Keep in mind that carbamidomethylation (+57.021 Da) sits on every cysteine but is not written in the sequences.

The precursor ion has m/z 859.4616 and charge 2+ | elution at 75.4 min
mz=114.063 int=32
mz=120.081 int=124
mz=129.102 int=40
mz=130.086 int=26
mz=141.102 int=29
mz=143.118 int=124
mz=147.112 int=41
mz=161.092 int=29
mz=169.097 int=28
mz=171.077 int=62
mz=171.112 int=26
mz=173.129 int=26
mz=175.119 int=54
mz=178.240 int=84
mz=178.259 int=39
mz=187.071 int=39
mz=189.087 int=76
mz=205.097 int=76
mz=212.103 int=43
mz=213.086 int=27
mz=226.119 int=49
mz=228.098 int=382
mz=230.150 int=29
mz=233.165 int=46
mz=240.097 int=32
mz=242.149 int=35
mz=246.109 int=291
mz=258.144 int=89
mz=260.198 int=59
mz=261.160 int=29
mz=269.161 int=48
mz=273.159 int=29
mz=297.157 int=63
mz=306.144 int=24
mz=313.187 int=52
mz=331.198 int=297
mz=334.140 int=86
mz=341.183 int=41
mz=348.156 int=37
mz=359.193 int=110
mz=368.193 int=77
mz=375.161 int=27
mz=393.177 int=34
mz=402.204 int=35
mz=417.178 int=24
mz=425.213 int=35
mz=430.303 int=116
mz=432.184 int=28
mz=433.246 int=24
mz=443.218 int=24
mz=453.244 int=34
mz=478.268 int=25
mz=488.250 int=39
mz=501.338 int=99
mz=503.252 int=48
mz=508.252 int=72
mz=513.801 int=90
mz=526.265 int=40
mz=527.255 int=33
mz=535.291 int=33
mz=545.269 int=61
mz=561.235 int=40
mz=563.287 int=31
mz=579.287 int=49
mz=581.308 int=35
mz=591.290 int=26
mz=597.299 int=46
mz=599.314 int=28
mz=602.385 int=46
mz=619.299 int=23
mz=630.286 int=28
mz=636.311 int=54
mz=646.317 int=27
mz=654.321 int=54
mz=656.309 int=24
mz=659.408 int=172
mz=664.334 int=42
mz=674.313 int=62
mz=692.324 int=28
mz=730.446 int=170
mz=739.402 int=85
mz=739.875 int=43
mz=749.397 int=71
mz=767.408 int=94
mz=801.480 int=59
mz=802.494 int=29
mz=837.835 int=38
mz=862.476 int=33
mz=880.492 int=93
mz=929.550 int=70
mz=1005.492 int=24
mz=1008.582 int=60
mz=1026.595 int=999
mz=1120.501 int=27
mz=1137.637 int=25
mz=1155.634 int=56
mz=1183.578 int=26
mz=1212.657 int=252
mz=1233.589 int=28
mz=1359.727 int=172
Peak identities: 147.112: y1 +K, 260.198: y2 +I, 430.303: y4 +GL, 501.338: y5 +A, 602.385: y6 +T, 659.408: y7 +G, 730.446: y8 +A, 801.480: y9 +A, 929.550: y11 +AG, 1026.595: y12 +P, 513.801: y12++, 1155.634: y13 +E, 1212.657: y14 +G, 1359.727: y15 +F, 189.087: b2 +TS, 246.109: b3 +G, 359.193: b4 +I, 563.287: b6 +FG, 692.324: b7 +E, 129.102: y1-H2O, 130.086: y1-NH3, 1008.582: y12-H2O, 1137.637: y13-H2O, 171.077: b2-H2O, 228.098: b3-H2O, 341.183: b4-H2O, 488.250: b5-H2O, 545.269: b6-H2O, 674.313: b7-H2O, 161.092: a2, 331.198: a4, 535.291: a6, 664.334: a7, 141.102: internal PA-CO, 143.118: internal GI-CO, 169.097: internal PA, 171.112: internal GI, 187.071: internal GE, 205.097: internal FG, 226.119: internal PAG, 233.165: internal IF-CO, 242.149: internal AGL, 258.144: internal SGI, 261.160: internal IF, 297.157: internal PAGA, 334.140: internal FGE, 368.193: internal PAGAA, 425.213: internal PAGAAG, 120.081: immonium F
Candidate peptides:
* TSGIFGEPAGAAGTAGLIK	very high, 99%
Modified residues: none; Backbone bonds with an ion: 15 of 18; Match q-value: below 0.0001; Neutral mass: 1716.909 Da; Order taken from the database: T1-S2, A9-G10, G16-L17

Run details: Species of origin: Moorella thermoacetica ATCC 39073. Sample conditions: strain: ATCC 39073. Digestion was done with trypsin. MS instrument: Orbitrap Fusion Lumos | fragmentation: HCD.